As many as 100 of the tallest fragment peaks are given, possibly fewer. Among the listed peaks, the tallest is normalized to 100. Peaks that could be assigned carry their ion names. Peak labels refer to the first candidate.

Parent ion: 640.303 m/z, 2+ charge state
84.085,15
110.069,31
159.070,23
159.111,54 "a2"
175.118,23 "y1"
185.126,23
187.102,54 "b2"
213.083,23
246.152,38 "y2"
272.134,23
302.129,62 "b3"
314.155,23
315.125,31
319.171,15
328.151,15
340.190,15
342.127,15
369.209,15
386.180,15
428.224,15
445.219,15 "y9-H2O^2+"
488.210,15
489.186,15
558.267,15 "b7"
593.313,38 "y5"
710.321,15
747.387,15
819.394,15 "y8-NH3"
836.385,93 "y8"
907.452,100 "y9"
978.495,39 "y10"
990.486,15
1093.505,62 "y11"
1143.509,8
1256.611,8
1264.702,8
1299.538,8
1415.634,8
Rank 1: SVDAAGGEAFEAR
Assignment confidence: 99%
Chemical formula: C53H82N16O21
Explained intensity: 59%
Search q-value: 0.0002
Observed mass: 1278.591 Da

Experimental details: The proteins were cleaved with trypsin.